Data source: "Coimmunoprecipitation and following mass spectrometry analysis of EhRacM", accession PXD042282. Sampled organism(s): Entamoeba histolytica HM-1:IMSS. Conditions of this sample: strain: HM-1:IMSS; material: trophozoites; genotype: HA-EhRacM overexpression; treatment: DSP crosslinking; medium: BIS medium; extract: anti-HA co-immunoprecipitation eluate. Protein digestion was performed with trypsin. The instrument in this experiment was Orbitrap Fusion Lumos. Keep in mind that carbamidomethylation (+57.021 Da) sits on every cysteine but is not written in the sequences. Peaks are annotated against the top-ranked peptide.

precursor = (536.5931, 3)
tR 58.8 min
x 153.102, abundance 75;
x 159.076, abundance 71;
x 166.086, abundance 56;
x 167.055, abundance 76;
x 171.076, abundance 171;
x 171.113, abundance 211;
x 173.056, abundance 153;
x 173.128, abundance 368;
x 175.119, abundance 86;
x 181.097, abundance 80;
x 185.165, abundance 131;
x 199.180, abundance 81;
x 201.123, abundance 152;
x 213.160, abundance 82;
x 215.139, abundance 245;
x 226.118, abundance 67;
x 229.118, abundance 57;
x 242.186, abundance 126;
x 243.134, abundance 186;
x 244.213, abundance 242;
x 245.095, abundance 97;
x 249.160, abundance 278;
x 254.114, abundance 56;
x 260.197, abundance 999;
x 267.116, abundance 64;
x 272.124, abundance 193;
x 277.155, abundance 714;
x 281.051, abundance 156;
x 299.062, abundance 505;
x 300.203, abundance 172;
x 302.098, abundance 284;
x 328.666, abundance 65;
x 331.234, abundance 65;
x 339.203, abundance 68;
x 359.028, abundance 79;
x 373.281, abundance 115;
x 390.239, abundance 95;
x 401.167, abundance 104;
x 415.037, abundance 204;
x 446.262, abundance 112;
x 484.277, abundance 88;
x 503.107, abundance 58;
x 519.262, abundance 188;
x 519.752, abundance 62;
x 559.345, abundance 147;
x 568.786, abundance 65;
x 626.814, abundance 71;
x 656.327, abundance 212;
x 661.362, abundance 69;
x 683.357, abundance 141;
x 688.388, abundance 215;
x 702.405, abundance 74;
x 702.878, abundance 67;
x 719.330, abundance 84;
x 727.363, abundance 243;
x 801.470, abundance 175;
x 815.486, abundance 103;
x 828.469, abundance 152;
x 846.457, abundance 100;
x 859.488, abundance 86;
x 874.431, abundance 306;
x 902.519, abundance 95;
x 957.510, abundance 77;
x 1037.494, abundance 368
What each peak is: 175.119 y1; 519.262 y4; 656.327 y5; 328.666 y5++; 727.363 y6; 874.431 y7; 1037.494 y8; 568.786 y9++; 719.330 y12++; 171.113 b2; 153.102 b2-H2O
Peptide candidates:
1. AVGDEVYFAHGTWR | 99%
Molecular formula: C74H102N20O21
Monoisotopic mass: 1606.7528 Da
Precursor mass error: +2.9 ppm
Matched intensity: 18%
Backbone bonds with an ion: 8 of 13
Source protein: Phospholipase B-like (EHI_097630, C4M934)
Position in protein: 206-219
Taxon: Entamoeba histolytica
Measured neutral mass: 1606.757 Da
Stretches of unproven order: A1-V2, G3-E5, G11-W13